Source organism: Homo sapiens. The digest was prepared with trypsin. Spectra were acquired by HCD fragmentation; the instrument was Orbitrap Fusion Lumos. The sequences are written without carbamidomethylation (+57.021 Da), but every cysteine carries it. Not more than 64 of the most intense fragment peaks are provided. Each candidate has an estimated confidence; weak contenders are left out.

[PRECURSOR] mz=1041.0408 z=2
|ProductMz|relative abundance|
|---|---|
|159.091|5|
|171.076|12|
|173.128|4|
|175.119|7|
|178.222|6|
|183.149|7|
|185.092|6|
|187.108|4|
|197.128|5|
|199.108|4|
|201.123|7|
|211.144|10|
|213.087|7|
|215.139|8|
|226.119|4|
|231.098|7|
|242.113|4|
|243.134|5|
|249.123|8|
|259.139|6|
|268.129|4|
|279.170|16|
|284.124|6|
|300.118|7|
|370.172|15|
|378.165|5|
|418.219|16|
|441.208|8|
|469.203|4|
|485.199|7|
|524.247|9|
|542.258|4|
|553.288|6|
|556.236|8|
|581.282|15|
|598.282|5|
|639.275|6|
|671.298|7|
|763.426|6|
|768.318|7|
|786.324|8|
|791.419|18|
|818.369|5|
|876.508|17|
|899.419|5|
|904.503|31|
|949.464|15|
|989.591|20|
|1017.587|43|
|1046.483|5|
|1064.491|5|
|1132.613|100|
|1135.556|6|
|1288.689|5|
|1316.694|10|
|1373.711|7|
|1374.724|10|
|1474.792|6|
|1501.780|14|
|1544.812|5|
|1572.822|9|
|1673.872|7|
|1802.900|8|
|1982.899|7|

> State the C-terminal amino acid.
L/I = leucine or isoleucine.

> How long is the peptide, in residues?
18 residues long.

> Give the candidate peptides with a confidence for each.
{"FNRYPLIIDPSGQATEFI": "firm, 99%"}

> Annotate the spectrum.
183.149 [internal PL-CO], 185.092 [internal PS], 211.144 [internal PL], 213.087 [internal DP], 231.098 [internal TE], 242.113 [internal PSG], 279.170 [y2], 300.118 [internal DPS], 370.172 [internal PSGQ], 378.165 [internal TEF], 418.219 [b3], 441.208 [internal PSGQA], 542.258 [internal PSGQAT], 553.288 [a4], 581.282 [b4], 763.426 [a6], 791.419 [b6], 876.508 [a7], 904.503 [b7], 949.464 [y9], 989.591 [a8], 1017.587 [b8], 1046.483 [y10-H2O], 1064.491 [y10], 1132.613 [b9], 1316.694 [b11], 1373.711 [b12], 1374.724 [b12 isotope], 1501.780 [b13], 1544.812 [a14], 1572.822 [b14], 1673.872 [b15], 1802.900 [b16]

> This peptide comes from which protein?
Cytoplasmic dynein 1 heavy chain 1 (DYNC1H1, Q14204), residues 3583 to 3600.